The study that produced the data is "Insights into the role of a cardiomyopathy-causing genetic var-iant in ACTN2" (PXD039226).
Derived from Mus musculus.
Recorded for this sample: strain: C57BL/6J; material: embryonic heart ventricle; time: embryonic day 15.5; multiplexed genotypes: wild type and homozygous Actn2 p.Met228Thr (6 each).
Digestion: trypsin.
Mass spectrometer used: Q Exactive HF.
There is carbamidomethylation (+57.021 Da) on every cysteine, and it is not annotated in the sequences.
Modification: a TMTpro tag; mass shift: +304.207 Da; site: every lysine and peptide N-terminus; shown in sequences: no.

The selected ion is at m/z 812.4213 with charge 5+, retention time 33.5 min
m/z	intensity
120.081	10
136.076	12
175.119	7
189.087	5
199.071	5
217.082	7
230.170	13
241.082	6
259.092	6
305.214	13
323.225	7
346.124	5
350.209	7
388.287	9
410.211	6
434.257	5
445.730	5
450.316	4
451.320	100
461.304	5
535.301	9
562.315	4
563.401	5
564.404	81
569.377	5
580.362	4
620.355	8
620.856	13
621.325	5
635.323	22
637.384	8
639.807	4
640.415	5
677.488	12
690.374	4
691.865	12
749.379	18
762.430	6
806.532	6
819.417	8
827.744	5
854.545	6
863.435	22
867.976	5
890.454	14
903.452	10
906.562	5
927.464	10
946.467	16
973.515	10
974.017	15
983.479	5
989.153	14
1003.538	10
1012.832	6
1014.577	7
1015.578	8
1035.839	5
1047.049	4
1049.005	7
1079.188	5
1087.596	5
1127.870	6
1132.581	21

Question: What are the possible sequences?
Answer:
* EQQEAIEHIDEVQNEIDRLNEQASEEILK (0.99)

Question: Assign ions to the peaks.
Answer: 451.320 (y1+); 564.404 (y2+); 635.323 (b8++); 863.435 (b12++); 1132.581 (b7+); 749.379 (b10++); 946.467 (b21+++); 890.454 (b5+); 989.153 (b22+++); 305.214 (tag ion); 691.865 (b9++); 677.488 (y3+); 927.464 (b13++); 1003.538 (b6+); 903.452 (b20+++); 819.417 (b4+); 217.082 (SE internal); 1049.005 (b15++); 1012.832 (b23+++); 1127.870 (b26+++); 259.092 (EE internal); 241.082 (EE-H2O internal); 806.532 (y4+); 199.071 (SE-H2O internal); 434.257 (b1+); 346.124 (SEE internal); 827.744 (b18+++); 189.087 (SE-CO internal); 690.374 (b3+); 562.315 (b2+)